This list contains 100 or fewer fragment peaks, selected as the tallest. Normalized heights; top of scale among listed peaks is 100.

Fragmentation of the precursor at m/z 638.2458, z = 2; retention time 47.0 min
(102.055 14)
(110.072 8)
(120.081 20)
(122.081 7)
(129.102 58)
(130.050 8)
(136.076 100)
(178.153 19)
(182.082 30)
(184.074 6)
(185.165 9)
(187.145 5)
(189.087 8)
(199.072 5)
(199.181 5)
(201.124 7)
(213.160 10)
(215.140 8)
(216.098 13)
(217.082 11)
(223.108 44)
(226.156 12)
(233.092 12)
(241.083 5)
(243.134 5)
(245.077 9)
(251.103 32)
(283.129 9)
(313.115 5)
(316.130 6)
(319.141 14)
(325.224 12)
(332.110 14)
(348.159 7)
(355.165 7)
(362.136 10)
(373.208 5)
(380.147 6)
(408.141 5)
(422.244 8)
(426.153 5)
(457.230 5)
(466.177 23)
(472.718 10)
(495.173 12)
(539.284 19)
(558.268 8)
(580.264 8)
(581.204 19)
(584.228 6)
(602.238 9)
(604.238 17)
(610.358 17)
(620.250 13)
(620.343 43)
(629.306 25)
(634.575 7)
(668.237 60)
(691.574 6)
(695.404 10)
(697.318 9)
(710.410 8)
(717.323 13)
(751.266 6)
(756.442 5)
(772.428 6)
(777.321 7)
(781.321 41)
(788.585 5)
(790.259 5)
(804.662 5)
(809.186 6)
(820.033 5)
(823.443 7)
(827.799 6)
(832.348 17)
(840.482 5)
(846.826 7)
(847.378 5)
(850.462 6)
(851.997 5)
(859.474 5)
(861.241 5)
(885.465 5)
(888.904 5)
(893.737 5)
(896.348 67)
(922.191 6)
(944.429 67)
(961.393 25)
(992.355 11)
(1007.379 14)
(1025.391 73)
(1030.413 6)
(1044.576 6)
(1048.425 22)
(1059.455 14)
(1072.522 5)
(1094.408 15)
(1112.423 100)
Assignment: YSEDLSDM[Oxidation]HY, very strong, 99%
Calculated mass: 1274.4761 Da | Bond coverage: 9 of 9 | From protein: Intraflagellar transport protein 122 homolog (IFT122, Q9HBG6) | Protein's organism: Homo sapiens | Order taken from the database: none
Peak annotations:
102.055,imm E
110.072,imm H
136.076,imm Y
182.082,y1
189.087,internal-SE-CO
199.072,internal-SE-H2O
201.124,internal-LS
217.082,internal-SE
223.108,a2
233.092,b2-H2O
245.077,internal-ED
251.103,b2
319.141,y2
332.110,internal-SED
362.136,b3-H2O
380.147,b3
466.177,y3
495.173,b4
581.204,y4
604.238,y5-CH4SO
668.237,y5
717.323,y6-CH4SO
781.321,y6
832.348,y7-CH4SO
896.348,y7
961.393,y8-CH4SO
1007.379,y8-H2O
1025.391,y8
1030.413,b9-CH4SO
1048.425,y9-CH4SO
1094.408,b9
1112.423,y9

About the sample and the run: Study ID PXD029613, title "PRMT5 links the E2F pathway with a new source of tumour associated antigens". organism=Homo sapiens. Sample conditions: strain: HCT116; material: colon cancer cells. Undigested sample; no protease applied. The experiment used Orbitrap Fusion Lumos as its mass spectrometer.